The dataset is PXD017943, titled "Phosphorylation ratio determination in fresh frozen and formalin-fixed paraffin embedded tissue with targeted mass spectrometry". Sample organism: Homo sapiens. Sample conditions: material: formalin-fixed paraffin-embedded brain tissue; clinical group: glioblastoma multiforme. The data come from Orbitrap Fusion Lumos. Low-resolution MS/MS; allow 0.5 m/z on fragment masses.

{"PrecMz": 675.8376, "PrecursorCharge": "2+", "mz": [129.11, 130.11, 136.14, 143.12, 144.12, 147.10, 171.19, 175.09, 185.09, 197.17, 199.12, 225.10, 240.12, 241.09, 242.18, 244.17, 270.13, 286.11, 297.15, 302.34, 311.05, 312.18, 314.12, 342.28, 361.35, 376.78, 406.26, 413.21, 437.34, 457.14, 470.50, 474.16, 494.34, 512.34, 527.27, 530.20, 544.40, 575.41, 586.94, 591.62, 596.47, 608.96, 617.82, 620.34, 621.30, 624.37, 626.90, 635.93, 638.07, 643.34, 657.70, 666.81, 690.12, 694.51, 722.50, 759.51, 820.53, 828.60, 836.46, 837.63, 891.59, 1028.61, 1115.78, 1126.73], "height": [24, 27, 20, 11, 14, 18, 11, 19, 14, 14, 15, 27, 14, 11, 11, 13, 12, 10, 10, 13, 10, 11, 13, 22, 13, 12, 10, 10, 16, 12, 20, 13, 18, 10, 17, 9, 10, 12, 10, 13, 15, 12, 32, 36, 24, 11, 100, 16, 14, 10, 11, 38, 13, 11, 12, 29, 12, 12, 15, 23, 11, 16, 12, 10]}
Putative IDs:
- HSSIS[+79.9663]PSTLTLK | 85%
- HSSISPS[+79.9663]TLTLK | 10%
Positional isomers that this scan does not fully resolve.
Modified residues: phosphorylation on S5; Theoretical neutral mass: 1349.6592 Da; Backbone bonds with an ion: 7 of 11; Observed mass: 1349.661 Da
Peak assignments (first sequence): 626.90: p-H3PO4^2+, 666.81: p-H2O^2+, 759.51: y7, 225.10: b2, 130.11: y1-NH3, 129.11: y1-H2O, 494.34: b5-H3PO4, 147.10: y1, 1028.61: y10-H3PO4, 197.17: a2, 474.16: y4, 361.35: y3, 1115.78: y11-H3PO4, 575.41: y5, 828.60: y8-H3PO4, 312.18: b3, 1126.73: y10